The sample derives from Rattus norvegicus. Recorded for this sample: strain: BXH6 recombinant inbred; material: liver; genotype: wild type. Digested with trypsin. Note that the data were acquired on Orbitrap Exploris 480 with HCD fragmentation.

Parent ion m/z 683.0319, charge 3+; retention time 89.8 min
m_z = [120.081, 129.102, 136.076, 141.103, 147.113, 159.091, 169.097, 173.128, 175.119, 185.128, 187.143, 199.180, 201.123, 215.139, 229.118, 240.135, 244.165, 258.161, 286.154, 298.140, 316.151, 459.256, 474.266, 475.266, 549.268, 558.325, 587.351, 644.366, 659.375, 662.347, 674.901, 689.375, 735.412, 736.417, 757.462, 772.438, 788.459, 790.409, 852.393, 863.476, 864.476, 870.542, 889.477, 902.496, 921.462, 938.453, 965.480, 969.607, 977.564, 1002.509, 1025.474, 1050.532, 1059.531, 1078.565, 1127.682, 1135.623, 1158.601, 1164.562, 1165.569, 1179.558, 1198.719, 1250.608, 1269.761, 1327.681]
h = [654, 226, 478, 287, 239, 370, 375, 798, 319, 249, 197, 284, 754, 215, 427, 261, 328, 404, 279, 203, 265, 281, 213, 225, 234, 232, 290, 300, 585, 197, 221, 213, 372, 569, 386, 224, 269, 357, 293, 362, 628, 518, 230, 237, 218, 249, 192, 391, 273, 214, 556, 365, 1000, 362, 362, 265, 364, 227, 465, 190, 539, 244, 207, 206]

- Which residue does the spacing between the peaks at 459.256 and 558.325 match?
  The distance between the peaks is 99.069, which fits the residue mass of valine (V), 99.068.

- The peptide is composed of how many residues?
  The peptide has 20 residues.

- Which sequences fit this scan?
  1. FTATAGIQVVGDDLTVTNPK | almost certain

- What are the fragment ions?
  147.113  y1
244.165  y2
459.256  y4
558.325  y5
659.375  y6
1002.509  y9
1059.531  y10
1158.601  y11
549.268  b6
662.347  b7
790.409  b8
889.477  b9
129.102  y1-H2O
120.081  immonium F